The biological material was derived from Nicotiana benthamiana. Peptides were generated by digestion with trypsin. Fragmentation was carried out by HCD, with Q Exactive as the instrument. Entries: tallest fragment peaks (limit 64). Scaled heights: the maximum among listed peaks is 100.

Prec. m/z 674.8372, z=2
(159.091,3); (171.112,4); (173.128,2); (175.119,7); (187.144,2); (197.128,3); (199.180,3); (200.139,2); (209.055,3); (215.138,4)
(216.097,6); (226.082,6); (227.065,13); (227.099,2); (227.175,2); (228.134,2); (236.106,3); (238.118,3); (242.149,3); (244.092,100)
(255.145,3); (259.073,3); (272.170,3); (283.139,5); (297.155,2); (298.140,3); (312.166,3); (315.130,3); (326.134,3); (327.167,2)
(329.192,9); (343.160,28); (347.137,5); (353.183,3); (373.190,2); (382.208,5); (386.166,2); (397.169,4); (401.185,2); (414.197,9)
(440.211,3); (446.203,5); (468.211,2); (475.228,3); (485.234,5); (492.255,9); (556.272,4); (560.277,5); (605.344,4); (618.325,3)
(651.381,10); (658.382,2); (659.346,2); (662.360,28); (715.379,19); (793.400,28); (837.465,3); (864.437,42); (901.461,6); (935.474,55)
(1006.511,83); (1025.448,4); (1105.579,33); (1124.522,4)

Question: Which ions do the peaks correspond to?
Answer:
int VA: 171.11
y1: 175.12
int QV-CO: 200.14
a2: 216.10
b2-H2O: 226.08
b2-NH3: 227.07
int QV: 228.13
int VAA: 242.15
b2: 244.09
y2-NH3: 255.15
y2: 272.17
y3-NH3: 312.17
b3-NH3: 326.13
y3: 329.19
b3: 343.16
int AMGI: 373.19
b4-NH3: 397.17
b4: 414.20
b5-NH3: 468.21
y4-NH3: 475.23
b5: 485.23
y4: 492.26
b6: 556.27
y5: 605.34
y6: 662.36
y7: 793.40
y8: 864.44
y9: 935.47
y10: 1006.51
y11: 1105.58

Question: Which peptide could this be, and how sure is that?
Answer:
  DQVAAAMGIYGPR 99%

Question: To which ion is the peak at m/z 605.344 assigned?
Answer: The ion y5 accounts for m/z 605.344: the last 5 residues (IYGPR), charge 1+.